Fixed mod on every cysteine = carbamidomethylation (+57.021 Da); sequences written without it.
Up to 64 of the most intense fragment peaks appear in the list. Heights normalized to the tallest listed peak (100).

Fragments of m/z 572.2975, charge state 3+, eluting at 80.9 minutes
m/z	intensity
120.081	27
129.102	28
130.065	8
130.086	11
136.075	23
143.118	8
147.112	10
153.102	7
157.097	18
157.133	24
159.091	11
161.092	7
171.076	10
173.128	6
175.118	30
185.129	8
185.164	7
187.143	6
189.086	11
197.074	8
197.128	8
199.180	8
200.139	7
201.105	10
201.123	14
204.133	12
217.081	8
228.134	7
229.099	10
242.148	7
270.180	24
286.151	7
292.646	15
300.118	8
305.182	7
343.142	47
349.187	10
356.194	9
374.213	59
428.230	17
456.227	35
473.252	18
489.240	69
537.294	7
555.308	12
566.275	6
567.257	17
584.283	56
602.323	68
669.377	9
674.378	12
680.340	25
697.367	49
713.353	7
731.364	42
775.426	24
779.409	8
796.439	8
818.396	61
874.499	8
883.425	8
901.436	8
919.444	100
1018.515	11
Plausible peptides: {"PMNIQLVTSQ(deam)IDAQR": "99%"}
Intensity explained: 69%
Taxon: Homo sapiens
Fragment annotation: TS-28 internal at 161.092 | TS-18 internal at 171.076 | VT-28 internal at 173.128 | y1 at 175.118 | TS internal at 189.086 | NI-28 internal at 200.139 | a2 at 201.105 | VT internal at 201.123 | SQ(deam) internal at 217.081 | NI internal at 228.134 | b2 at 229.099 | IQ internal at 242.148 | y2-17 at 286.151 | b3 at 343.142 | NIQ internal at 356.194 | y3 at 374.213 | a4 at 428.230 | b4 at 456.227 | y4 at 489.240 | b5-18 at 566.275 | b5-17 at 567.257 | b5 at 584.283 | y5 at 602.323 | a6 at 669.377 | b6-17 at 680.340 | b6 at 697.367 | y6-18 at 713.353 | y6 at 731.364 | b7-17 at 779.409 | b7 at 796.439 | y7 at 818.396 | y8-18 at 901.436 | y8 at 919.444 | y9 at 1018.515

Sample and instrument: Sampled organism(s): Homo sapiens. Conditions of this sample: run type: fraction series; strain: HEK293; material: cells; dose: 1 mg peptide; fraction: 04. Digestion was done with trypsin. Fragmentation | HCD.